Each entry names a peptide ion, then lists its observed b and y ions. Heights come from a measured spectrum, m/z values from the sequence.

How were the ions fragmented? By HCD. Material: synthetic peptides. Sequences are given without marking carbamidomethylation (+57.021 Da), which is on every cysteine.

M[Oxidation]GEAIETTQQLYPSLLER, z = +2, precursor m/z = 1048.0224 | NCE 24
175.119,700 y_1
205.064,400 b_2
304.162,700 y_2
334.107,800 b_3
405.144,1300 b_4
417.246,1200 y_3
518.228,1000 b_5
617.362,300 y_5
647.271,900 b_6
714.414,10000 y_6
748.318,600 b_7
849.366,400 b_8
877.478,3601 y_7
977.424,700 b_9
990.562,1500 y_8
1105.483,800 b_10
1118.620,1200 y_9
1218.567,1600 b_11
1246.679,1000 y_10
1347.727,1400 y_11
1381.630,2000 b_12
1448.774,1899 y_12
1577.817,2300 y_13
1678.799,200 b_15
1690.901,700 y_14
1761.938,200 y_15

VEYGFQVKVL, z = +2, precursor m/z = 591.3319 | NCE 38
132.102,1000 y_1
229.118,10000 b_2
231.170,1400 y_2
359.265,3401 y_3
392.182,400 b_3
449.203,500 b_4
458.334,1500 y_4
586.392,600 y_5
596.271,900 b_5
724.330,1100 b_6
733.461,700 y_6
790.482,1500 y_7
951.493,700 b_8
953.545,2500 y_8
1050.562,300 b_9
1082.588,700 y_9

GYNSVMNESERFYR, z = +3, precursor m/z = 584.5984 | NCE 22
221.092,2500 b_2
335.135,800 b_3
422.167,600 b_4
429.217,200 y_6++
493.738,200 y_7++
521.235,300 b_5
550.760,1400 y_8++
616.280,9199 y_9++
665.814,3999 y_10++
709.330,6099 y_11++
766.352,10000 y_12++

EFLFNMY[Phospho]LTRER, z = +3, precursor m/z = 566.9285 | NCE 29
175.119,400 y_1
277.118,900 b_2
304.162,100 y_2
390.202,100 b_3
459.216,700 y_6++
460.263,100 y_3
524.736,2100 y_7++
561.310,200 y_4
581.757,6802 y_8++
655.292,10000 y_9++
711.834,5200 y_10++
785.368,600 y_11++
917.424,300 y_6
1162.507,100 y_8

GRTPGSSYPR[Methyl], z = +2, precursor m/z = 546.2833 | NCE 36
189.135,2500 y_1
214.130,3201 b_2
286.187,1300 y_2
315.178,1700 b_3
389.198,4800 y_7++
439.722,1200 y_8++
449.251,700 y_3
452.220,200 b_9++
469.252,200 b_5
517.773,400 y_9++
536.283,1000 y_4
556.284,300 b_6
623.315,1400 y_5
643.316,2200 b_7
680.336,3101 y_6
777.389,10000 y_7
806.379,4900 b_8
878.437,3799 y_8
903.432,800 b_9